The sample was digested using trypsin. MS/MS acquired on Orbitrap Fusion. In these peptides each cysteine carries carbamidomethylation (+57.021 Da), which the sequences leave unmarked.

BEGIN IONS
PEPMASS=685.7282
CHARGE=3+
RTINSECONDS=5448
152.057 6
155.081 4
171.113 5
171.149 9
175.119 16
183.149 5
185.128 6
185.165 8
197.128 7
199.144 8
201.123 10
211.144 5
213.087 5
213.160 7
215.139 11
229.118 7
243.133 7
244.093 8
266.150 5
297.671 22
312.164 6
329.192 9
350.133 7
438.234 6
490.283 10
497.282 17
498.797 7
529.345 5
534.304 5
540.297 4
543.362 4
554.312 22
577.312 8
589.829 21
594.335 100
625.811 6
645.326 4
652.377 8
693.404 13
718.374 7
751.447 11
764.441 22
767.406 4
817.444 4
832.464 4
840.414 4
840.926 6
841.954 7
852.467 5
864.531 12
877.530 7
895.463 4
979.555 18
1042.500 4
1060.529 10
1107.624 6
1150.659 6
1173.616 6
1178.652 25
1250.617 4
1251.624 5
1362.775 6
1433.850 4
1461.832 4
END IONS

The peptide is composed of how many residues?
Number of residues: 20.

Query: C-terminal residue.
Arginine, R.

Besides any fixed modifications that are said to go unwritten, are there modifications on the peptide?
Modifications to report: none.

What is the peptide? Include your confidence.
VLARPDVLDQAIAVPPAPGR (prob. 99%)

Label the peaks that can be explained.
{"int PG": 155.081, "int AV": 171.113, "y1": 175.119, "int LA": 185.128, "a2": 185.165, "int VP": 197.128, "int LD-CO": 201.123, "int PD": 213.087, "b2": 213.160, "int LD": 229.118, "int DQ": 244.093, "int PPA": 266.150, "y6²⁺": 297.671, "y3-NH3": 312.164, "y3": 329.192, "b9²⁺": 490.283, "y5": 497.282, "b10²⁺": 554.312, "y6-NH3": 577.312, "b11²⁺": 589.829, "y6": 594.335, "b6": 652.377, "y7": 693.404, "b7": 751.447, "y8": 764.441, "b8": 864.531, "y9": 877.530, "b9": 979.555, "b10": 1107.624, "a11": 1150.659, "b11": 1178.652, "b13": 1362.775, "a14": 1433.850, "b14": 1461.832}

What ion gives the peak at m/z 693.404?
The m/z 693.404 peak is y7, meaning the last 7 residues (VPPAPGR), charge 1+.

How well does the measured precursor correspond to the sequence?
Calculation gives m/z 685.7285, hence an error of -0.4 ppm.

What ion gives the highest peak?
For m/z 594.335, the assignment is y6: the last 6 residues (PPAPGR), charge 1+.

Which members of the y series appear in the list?
y1, y3, y5, y6, y7, y8 and y9.